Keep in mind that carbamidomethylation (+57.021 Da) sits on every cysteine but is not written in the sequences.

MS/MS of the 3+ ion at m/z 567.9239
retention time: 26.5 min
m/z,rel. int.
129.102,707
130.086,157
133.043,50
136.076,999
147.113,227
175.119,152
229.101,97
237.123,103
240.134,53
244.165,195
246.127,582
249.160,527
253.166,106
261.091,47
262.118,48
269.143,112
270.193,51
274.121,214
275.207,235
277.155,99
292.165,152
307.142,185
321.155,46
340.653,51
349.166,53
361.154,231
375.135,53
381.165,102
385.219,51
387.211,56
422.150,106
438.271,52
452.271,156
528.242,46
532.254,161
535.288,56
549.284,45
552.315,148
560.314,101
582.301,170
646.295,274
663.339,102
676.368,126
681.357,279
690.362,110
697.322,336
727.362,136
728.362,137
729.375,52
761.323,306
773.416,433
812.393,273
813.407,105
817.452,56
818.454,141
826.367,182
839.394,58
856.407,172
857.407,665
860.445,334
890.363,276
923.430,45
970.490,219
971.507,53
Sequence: LRDM[+15.9949]NDEMENYKK [secure, 99%]
Monoisotopic mass: 1700.7498 Da
Share of listed intensity explained: 46%
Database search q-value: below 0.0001
Stretches of unproven order: L1-R2
Marked peaks: 129.102: y1-H2O, 130.086: y1-NH3, 136.076: imm. Y, 147.113: y1, 253.166: b2-NH3, 270.193: b2, 275.207: y2, 375.135: internal MEN, 381.165: b6^2, 385.219: b3, 438.271: y3, 532.254: b4, 535.288: y4-NH3, 552.315: y4, 582.301: b5-CH4SO, 646.295: b5, 663.339: y5-H2O, 681.357: y5, 697.322: b6-CH4SO, 761.323: b6, 812.393: y6, 826.367: b7-CH4SO, 890.363: b7, 923.430: y7-H2O

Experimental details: The sample was sourced from Mytilus edulis. Sample details: material: digestive gland mitochondria; extract: phosphoprotein enrichment; treatment: hypoxia-reoxygenation (10 min anoxia, 15 min reoxygenation). The digesting enzyme was trypsin. Instrument of acquisition: Q Exactive.